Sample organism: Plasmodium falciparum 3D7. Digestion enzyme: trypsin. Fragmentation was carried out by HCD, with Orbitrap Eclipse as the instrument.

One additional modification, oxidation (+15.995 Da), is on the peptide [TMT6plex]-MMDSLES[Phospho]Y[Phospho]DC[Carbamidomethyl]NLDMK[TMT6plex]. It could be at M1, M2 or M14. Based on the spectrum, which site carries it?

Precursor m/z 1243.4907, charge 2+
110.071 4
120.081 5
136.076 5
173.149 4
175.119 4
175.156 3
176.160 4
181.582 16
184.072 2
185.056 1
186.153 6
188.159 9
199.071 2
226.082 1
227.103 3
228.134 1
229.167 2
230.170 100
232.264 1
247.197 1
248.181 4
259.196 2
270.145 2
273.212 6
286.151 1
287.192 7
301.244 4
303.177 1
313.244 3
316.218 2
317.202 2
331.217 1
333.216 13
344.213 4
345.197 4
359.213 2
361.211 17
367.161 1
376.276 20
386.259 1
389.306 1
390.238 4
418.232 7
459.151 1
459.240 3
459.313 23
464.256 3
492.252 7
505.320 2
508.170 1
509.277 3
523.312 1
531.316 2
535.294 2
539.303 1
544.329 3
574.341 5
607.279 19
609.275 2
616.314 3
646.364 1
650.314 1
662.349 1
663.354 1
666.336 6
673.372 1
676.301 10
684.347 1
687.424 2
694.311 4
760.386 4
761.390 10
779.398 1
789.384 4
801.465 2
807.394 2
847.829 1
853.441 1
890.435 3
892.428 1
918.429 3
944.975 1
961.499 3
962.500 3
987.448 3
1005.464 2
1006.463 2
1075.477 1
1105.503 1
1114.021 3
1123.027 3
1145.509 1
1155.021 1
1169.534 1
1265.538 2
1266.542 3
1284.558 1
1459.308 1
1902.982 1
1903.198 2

The modification is assigned to M14: [TMT6plex]-MMDSLES[Phospho]Y[Phospho]DC[Carbamidomethyl]NLDM[Oxidation]K[TMT6plex]. Ion evidence (b2 at 492.252, b3 at 607.279 and b4 at 694.311) fits M14, not M2. Putting the modification on M14 matches b1 at 361.211, b2 at 492.252 and b3 at 607.279; putting it on M1 does not.

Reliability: 98%
Ions assigned: {"136.076": "immonium Y", "230.170": "intact tag", "333.216": "a1", "361.211": "b1", "376.276": "y1", "459.313": "y2-CH4SO", "464.256": "a2", "492.252": "b2", "523.312": "y2", "574.341": "y3-CH4SO", "607.279": "b3", "676.301": "b4-H2O", "687.424": "y4-CH4SO", "694.311": "b4", "779.398": "a5", "789.384": "b5-H2O", "801.465": "y5-CH4SO", "807.394": "b5", "918.429": "b6-H2O", "961.499": "y6-CH4SO", "1005.464": "b7-H3PO4", "1006.463": "b7-H3PO4+i"}